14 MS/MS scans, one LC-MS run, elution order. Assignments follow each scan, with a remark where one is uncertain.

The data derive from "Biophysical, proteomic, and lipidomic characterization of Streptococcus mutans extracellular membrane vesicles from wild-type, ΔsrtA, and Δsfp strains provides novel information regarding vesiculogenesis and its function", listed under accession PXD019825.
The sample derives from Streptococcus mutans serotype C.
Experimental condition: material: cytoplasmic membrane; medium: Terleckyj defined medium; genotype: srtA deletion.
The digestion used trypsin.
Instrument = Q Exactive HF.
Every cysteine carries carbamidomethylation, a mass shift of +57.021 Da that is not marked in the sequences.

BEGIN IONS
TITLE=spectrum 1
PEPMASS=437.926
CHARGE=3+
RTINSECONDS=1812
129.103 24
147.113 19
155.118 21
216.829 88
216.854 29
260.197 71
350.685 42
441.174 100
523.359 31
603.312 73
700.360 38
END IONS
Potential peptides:
#1 KVVITAPGGNDIK, 0.90
Source protein: Glyceraldehyde-3-phosphate dehydrogenase (gapC, Q8DVV3)
Order taken from the database: K1-A6, G8-D11
Ions assigned: [(147.113, "y1"), (260.197, "y2"), (603.312, "y6"), (700.360, "y7"), (350.685, "y7 2+"), (129.103, "y1-H2O"), (155.118, "b3-H2O 2+"), (523.359, "b5-H2O"), (441.174, "PGGND internal")]

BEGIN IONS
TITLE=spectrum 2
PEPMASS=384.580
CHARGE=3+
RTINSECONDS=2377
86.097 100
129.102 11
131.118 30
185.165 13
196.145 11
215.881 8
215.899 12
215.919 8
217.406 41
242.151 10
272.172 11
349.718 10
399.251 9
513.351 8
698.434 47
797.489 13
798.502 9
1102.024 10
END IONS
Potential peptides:
#1 LQIVANLKPR, 0.99
Source protein: Methionine--tRNA ligase (metG, A0AAX1K2M5)
Order taken from the database: L1-Q2, A5-N6, L7-K8, P9-R10
Ions assigned: [(272.172, "y2"), (513.351, "y4"), (698.434, "y6"), (349.718, "y6 2+"), (797.489, "y7"), (399.251, "y7 2+"), (242.151, "b2"), (86.097, "Imm-L/I")]

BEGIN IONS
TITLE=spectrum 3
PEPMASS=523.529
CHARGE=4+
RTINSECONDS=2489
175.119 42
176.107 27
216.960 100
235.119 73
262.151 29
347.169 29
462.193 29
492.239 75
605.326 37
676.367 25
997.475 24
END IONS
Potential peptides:
#1 DKLEKGESVTVTQAITESR, 0.90
Source protein: DUF975 family protein (IGS65_005280, A0AAX1JZL9)
Order taken from the database: D1-Q13, T16-E17
Ions assigned: [(175.119, "y1"), (262.151, "y2"), (492.239, "y4"), (605.326, "y5"), (676.367, "y6"), (235.119, "b4-NH3 2+")]

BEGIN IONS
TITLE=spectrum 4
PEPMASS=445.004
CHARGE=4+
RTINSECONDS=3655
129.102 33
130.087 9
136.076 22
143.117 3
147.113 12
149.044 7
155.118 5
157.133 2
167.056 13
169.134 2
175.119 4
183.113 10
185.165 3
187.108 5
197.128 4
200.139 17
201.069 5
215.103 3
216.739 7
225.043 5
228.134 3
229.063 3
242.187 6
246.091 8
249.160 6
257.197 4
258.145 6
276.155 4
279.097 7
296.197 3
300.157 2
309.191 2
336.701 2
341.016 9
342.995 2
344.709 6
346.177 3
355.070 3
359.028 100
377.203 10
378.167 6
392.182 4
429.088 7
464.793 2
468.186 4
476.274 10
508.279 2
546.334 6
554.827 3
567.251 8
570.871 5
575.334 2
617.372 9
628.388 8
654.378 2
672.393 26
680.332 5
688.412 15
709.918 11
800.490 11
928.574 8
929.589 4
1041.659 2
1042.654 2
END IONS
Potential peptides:
#1 MNLYDVIKKPVVTEK, 0.99
Source protein: Large ribosomal subunit protein uL23 (rplW, A0AAX1K133)
Order taken from the database: M1-N2
Ions assigned: [(147.113, "y1"), (276.155, "y2"), (377.203, "y3"), (476.274, "y4"), (575.334, "y5"), (672.393, "y6"), (336.701, "y6 2+"), (800.490, "y7"), (928.574, "y8"), (464.793, "y8 2+"), (1041.659, "y9"), (570.871, "y10 2+"), (628.388, "y11 2+"), (709.918, "y12 2+"), (246.091, "b2"), (129.102, "y1-H2O"), (130.087, "y1-NH3"), (258.145, "y2-H2O"), (654.378, "y6-H2O"), (229.063, "b2-NH3"), (296.197, "PVV internal"), (378.167, "YDV internal"), (392.182, "LYD internal"), (136.076, "Imm-Y"), (1042.654, "y9 13C")]
Probable co-eluting peptide: VSHQDILDAIAASGVKR, charge 4, m/z 445.75; its peaks: y1 175.119, b2 187.108, y5 546.334, b5 567.251, y6 617.372, b6 680.332, y7 688.412

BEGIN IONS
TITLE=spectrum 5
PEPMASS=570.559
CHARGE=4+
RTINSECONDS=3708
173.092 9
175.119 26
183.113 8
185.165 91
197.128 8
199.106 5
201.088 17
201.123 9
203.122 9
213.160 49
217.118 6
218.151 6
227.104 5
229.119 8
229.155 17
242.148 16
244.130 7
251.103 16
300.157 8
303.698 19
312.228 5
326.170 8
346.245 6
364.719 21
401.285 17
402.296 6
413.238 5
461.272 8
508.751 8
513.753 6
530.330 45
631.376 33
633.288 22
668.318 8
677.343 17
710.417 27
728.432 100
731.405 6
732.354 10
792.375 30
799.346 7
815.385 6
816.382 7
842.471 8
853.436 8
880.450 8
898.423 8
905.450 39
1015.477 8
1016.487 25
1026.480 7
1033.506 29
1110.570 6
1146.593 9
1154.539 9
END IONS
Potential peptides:
#1 IVVMDKGHMVQQANPTELLR, 0.90
Source protein: Quaternary amine transport ATP-binding protein (IGS65_007385, A0AAX1K1G4)
Order taken from the database: I1-V2, M4-V10, Q11-A13
Ions assigned: [(175.119, "y1"), (401.285, "y3"), (530.330, "y4"), (631.376, "y5"), (728.432, "y6"), (364.719, "y6 2+"), (842.471, "y7"), (213.160, "b2"), (312.228, "b3"), (1110.570, "b10"), (710.417, "y6-H2O"), (185.165, "a2"), (199.106, "PT internal"), (244.130, "DK internal")]

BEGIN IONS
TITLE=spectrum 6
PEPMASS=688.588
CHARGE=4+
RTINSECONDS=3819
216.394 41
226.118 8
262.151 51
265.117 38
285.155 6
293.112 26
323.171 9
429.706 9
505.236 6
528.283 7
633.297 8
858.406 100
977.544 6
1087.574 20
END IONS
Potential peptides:
#1 YEQGVMVSMVDKDGKLIPQQGADSR, 0.60
#2 another sequence or form, 0.40
Ions assigned: [(262.151, "y2"), (505.236, "y5"), (633.297, "y6"), (858.406, "y8"), (429.706, "y8 2+"), (293.112, "b2"), (265.117, "a2"), (226.118, "PQ internal"), (285.155, "QGV internal")]

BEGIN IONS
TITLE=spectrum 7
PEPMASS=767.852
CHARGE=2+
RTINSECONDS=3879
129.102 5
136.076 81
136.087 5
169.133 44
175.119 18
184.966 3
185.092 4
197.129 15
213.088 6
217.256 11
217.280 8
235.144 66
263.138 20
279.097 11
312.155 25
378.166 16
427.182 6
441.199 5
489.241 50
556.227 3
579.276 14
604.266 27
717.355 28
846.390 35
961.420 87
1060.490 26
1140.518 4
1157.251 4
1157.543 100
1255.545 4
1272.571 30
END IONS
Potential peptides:
#1 VYDPVDELDGQER, 0.99
Source protein: Oligopeptide transport ATP-binding protein OppF (oppF, P72479)
Order taken from the database: V1-Y2, G10-E12
Ions assigned: [(175.119, "y1"), (489.241, "y4"), (604.266, "y5"), (717.355, "y6"), (846.390, "y7"), (961.420, "y8"), (1060.490, "y9"), (1157.543, "y10"), (579.276, "y10 2+"), (1272.571, "y11"), (263.138, "b2"), (378.166, "b3"), (1140.518, "y10-NH3"), (1255.545, "y11-NH3"), (235.144, "a2"), (169.133, "PV-CO internal"), (185.092, "DP-CO internal"), (197.129, "PV internal"), (213.088, "DP internal"), (279.097, "YD internal"), (312.155, "DPV internal"), (427.182, "DPVD internal"), (441.199, "PVDE internal"), (136.076, "Imm-Y")]

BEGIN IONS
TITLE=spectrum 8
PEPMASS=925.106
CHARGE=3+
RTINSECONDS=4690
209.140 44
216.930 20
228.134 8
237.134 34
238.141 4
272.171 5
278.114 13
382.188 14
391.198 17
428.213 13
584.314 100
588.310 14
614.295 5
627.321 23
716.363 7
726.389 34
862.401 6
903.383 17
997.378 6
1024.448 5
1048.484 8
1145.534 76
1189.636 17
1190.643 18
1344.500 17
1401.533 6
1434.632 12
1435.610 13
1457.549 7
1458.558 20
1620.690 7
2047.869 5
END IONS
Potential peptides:
#1 HVYNLVPSDKWSSDPWYDPSQPR, 0.90
Source protein: LD-carboxypeptidase (IGS65_006985, A0AAX1K178)
Order taken from the database: H1-V2, Y3-L5, P7-K10, S12-D14, Y17-D18, P19-Q21, P22-R23
Ions assigned: [(272.171, "y2"), (584.314, "y5"), (862.401, "y7"), (1048.484, "y8"), (1145.534, "y9"), (1434.632, "y12"), (1620.690, "y13"), (1024.448, "y17 2+"), (237.134, "b2"), (627.321, "b5"), (726.389, "b6"), (382.188, "b3-H2O"), (209.140, "a2"), (228.134, "NL internal"), (278.114, "YN internal"), (391.198, "YNL internal"), (428.213, "PSDK internal"), (614.295, "PSDKW internal"), (238.141, "b2 13C")]

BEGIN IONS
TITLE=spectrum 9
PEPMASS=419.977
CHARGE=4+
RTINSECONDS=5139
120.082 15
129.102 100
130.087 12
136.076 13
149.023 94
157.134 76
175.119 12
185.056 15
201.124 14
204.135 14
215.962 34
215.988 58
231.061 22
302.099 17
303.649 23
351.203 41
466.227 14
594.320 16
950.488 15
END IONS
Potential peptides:
#1 ALDDALKNIEKDFGK, 0.90
Source protein: Protein RecA (recA, P27624)
Order taken from the database: A1-K7, N8-E10, G14-K15
Ions assigned: [(204.135, "y2"), (351.203, "y3"), (466.227, "y4"), (594.320, "y5"), (950.488, "y8"), (129.102, "y1-H2O"), (130.087, "y1-NH3"), (157.134, "a2"), (120.082, "Imm-F")]

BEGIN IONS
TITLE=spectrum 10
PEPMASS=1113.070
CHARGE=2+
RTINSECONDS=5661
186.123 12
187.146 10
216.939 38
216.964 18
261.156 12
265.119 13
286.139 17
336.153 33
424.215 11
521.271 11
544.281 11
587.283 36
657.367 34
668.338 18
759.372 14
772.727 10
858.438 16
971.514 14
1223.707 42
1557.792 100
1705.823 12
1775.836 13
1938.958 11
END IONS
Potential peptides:
#1 GKTYAFPFGIESQVLYYNK, 0.90
Source protein: Maltose/maltodextrin ABC transporter, sugar-binding protein MalX (malX, Q8DT28)
Order taken from the database: G1-K2, Y4-A5, P7-L15, N18-K19
Ions assigned: [(261.156, "y2"), (424.215, "y3"), (587.283, "y4"), (1557.792, "y13"), (1938.958, "y16"), (186.123, "b2"), (521.271, "b5"), (668.338, "b6"), (265.119, "TY internal"), (336.153, "TYA internal")]

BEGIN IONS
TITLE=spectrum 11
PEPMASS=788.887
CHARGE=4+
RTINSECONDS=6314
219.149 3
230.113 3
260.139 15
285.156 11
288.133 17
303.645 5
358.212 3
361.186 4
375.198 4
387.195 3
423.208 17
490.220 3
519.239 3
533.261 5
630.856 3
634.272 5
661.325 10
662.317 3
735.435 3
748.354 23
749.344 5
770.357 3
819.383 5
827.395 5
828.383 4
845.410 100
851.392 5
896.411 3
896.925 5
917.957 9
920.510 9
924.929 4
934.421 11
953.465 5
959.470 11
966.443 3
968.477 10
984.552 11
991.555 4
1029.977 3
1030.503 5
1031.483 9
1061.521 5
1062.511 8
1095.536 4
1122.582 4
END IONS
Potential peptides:
#1 TWTQSTEKDFRPLLMTWWPSQETQR, 0.90
Source protein: Glucosyltransferase-I (gtfB, P08987)
Order taken from the database: T1-W2, T3-M15, E22-R25
Ions assigned: [(533.261, "y4"), (661.325, "y5"), (748.354, "y6"), (845.410, "y7"), (423.208, "y7 2+"), (1031.483, "y8"), (288.133, "b2"), (917.957, "b15 2+"), (968.477, "b16 2+"), (1061.521, "b17 2+"), (387.195, "y3-NH3"), (827.395, "y7-H2O"), (828.383, "y7-NH3"), (959.470, "b16-H2O 2+"), (260.139, "a2"), (361.186, "a3"), (230.113, "TQ internal"), (358.212, "LLM internal")]

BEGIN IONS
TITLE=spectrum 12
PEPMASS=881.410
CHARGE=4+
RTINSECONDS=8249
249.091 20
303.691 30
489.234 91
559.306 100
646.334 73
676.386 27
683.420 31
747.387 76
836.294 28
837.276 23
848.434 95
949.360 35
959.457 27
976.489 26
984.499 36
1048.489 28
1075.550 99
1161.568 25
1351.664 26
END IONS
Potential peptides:
#1 TM(+15.99)GDDWNLFDGDSNPLYDVYIVQTTSPSEVK, 0.90
Source protein: Cell division protein FtsX (ftsX, A0AAX1K357)
Order taken from the database: T1-M2, G3-N7, F9-I21, P27-K31
Ions assigned: [(559.306, "y5"), (646.334, "y6"), (747.387, "y7"), (848.434, "y8"), (976.489, "y9"), (1075.550, "y10"), (249.091, "b2"), (836.294, "b7"), (949.360, "b8"), (959.457, "y9-NH3"), (489.234, "PLYD internal")]

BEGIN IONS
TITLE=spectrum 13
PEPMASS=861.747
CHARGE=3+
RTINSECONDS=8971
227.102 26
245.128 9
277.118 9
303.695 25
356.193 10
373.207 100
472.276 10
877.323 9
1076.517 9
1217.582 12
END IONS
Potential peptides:
#1 YNCYFEPFIGGGALFFDLVPEK, 0.60
#2 another sequence or form, 0.40
Ions assigned: [(373.207, "y3"), (472.276, "y4"), (877.323, "b6"), (227.102, "EP internal"), (245.128, "PF internal"), (277.118, "FE internal")]

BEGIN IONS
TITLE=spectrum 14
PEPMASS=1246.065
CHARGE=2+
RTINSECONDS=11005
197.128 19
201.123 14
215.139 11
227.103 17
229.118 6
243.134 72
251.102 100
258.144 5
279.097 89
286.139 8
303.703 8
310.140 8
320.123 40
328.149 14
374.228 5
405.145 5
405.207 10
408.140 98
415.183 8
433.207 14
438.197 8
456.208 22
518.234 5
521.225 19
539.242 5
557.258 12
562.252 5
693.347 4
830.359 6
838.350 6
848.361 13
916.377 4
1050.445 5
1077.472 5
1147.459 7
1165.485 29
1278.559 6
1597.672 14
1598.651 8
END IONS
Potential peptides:
#1 DYELPETQTGFSMADLFGDIEL, 0.90
Source protein: 30S ribosomal protein S1 (rpsA, A0AAX1K3H4)
Order taken from the database: D1-Y2, P5-T7, Q8-T9, G10-L16, F17-D19, I20-L22
Ions assigned: [(374.228, "y3"), (693.347, "y6"), (279.097, "b2"), (408.140, "b3"), (521.225, "b4"), (848.361, "b7"), (1077.472, "b9"), (243.134, "y2-H2O"), (830.359, "b7-H2O"), (251.102, "a2"), (201.123, "DL-CO internal"), (227.103, "PE internal"), (229.118, "DL internal"), (286.139, "GDI internal"), (310.140, "PET-H2O internal"), (320.123, "FGD internal"), (328.149, "PET internal"), (405.145, "SMAD internal"), (415.183, "GDIE internal"), (433.207, "DLFG internal"), (456.208, "PETQ internal"), (557.258, "PETQT internal")]